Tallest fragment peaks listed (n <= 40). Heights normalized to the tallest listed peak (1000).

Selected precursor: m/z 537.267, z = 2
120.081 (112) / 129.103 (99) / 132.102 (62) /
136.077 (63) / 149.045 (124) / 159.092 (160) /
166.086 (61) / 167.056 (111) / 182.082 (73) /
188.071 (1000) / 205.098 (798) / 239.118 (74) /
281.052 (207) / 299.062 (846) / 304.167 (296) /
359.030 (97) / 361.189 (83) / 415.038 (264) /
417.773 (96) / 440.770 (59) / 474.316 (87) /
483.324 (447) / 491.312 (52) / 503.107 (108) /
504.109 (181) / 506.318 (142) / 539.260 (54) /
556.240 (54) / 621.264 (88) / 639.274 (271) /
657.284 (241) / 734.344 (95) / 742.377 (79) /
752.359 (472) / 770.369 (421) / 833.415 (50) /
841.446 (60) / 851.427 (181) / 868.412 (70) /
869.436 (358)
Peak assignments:
* 205.098 = y_1
* 304.167 = y_2
* 239.118 = b_2
* 556.240 = b_5
* 657.284 = b_6
* 770.369 = b_7
* 869.436 = b_8
* 639.274 = b_6-18
* 752.359 = b_7-18
* 851.427 = b_8-18
* 742.377 = a_7
* 841.446 = a_8
* 159.092 = Imm-W
Potential peptides: {"THTDTTIVW": "99%"}
Modifications: none | Elemental formula: C48H72N12O16 | Cleavages seen: 5 of 8 | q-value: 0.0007 | Protein match: PIK3R3 upstream open reading frame protein (P3R3URF, A0A087WWA1) | Position in protein: 68-76 | Organism: Homo sapiens | Order taken from the database: T1-H2, T3-T5

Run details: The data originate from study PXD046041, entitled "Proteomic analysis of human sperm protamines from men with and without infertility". Biological source: Homo sapiens. Sample conditions: material: sperm; extract: acid-extracted protamines, gel bands of protamine 1 and 2. The digest was prepared with chymotrypsin. Acquisition was done on Orbitrap Fusion Lumos.